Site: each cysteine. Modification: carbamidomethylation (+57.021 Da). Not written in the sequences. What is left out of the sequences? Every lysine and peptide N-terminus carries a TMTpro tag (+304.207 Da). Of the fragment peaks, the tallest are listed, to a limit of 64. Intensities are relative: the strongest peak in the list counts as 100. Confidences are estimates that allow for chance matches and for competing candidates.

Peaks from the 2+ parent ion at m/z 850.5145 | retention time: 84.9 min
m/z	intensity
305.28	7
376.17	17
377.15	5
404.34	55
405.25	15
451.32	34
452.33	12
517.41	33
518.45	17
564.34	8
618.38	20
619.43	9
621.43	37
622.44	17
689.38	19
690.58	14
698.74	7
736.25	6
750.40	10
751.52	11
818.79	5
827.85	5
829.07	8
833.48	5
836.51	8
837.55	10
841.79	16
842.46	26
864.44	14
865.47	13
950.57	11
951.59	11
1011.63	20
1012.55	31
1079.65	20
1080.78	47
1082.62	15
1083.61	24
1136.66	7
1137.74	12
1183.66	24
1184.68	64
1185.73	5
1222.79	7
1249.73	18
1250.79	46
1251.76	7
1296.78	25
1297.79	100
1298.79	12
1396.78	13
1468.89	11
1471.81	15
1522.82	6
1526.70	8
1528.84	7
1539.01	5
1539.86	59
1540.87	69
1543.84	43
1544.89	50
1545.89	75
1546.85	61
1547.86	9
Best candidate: VITAFNEGLK [almost certain]
Elemental formula: C66[13C]14H132N14[15N]4O21 | Calculated mass: 1699.0166 Da | Precursor error: -1.2 ppm | Backbone bonds with an ion: 9 of 9 | Neutral mass: 1699.014 Da | Order taken from the database: none
Fragment assignments: 376.17: a1; 404.34: b1; 405.25: b1 isotope; 451.32: y1; 452.33: y1 isotope; 517.41: b2; 564.34: y2; 618.38: b3; 619.43: b3 isotope; 621.43: y3; 622.44: y3 isotope; 689.38: b4; 750.40: y4; 836.51: b5; 841.79: prec-H2O++; 864.44: y5; 950.57: b6; 1011.63: y6; 1079.65: b7; 1082.62: y7; 1136.66: b8; 1183.66: y8; 1249.73: b9; 1296.78: y9

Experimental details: Sample organism: Mus musculus. Recorded for this sample: material: liver; mixed channels: liver from 8 mouse strains (129S1/SvImJ, A/J, C57BL/6J, CAST/EiJ, NOD/ShiLtJ, NZO/HlLtJ, PWK/PhJ, WSB/EiJ). Protein cleavage by trypsin. Instrument = Orbitrap Eclipse; fragmentation = CID. Fragment masses are of low resolution, good to about 0.5 m/z.